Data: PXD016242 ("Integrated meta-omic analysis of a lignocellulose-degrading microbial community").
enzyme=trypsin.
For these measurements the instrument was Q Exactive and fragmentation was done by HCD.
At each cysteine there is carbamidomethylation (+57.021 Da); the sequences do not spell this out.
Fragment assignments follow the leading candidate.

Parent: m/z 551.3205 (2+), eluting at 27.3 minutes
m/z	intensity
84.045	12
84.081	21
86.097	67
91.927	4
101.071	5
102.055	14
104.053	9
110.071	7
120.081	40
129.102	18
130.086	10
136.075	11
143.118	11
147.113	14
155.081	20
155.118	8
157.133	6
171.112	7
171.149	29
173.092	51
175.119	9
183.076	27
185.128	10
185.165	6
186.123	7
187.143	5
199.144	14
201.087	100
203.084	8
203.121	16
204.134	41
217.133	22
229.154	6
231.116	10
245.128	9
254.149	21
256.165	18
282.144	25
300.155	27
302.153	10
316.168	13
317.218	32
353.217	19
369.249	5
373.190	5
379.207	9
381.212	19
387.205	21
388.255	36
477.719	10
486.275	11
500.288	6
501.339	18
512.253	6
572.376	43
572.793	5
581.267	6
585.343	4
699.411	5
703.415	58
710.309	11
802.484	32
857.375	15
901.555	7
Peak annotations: 84.045 -> immonium E-H2O, 84.081 -> immonium K-NH3, 86.097 -> immonium L/I, 102.055 -> a1, 104.053 -> immonium M, 129.102 -> y1-H2O, 130.086 -> y1-NH3, 143.118 -> internal AV-CO, 147.113 -> y1, 157.133 -> internal AI-CO, 171.112 -> internal AV, 171.149 -> internal VV-CO, 173.092 -> a2, 183.076 -> b2-H2O, 185.128 -> internal AI, 186.123 -> y2-H2O, 199.144 -> internal VV, 201.087 -> b2, 203.084 -> internal MA, 203.121 -> internal VM-CO, 204.134 -> y2, 231.116 -> internal VM, 256.165 -> internal AIA, 282.144 -> b3-H2O, 300.155 -> b3, 302.153 -> internal VMA, 316.168 -> internal MAI, 317.218 -> y3, 369.249 -> internal AIAL, 381.212 -> b4-H2O, 387.205 -> internal MAIA, 388.255 -> y4, 501.339 -> y5, 512.253 -> b5-H2O, 572.376 -> y6, 703.415 -> y7, 802.484 -> y8, 901.555 -> y9
Assignment: EAVVMAIALGK - almost certain
Share of listed intensity explained: 76%
Cleavages seen: 9 of 10
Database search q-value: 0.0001
Source protein: Aspartyl/glutamyl-tRNA(Asn/Gln) amidotransferase subunit B (gatB, B5Y6U9)
Order not shown by the fragments: E1-A2
Probable second peptide in the scan: FPFESDFGR [z=2] - 175.119 -> y1, 245.128 -> b2, 379.207 -> y3, 581.267 -> y5, 710.309 -> y6, 857.375 -> y7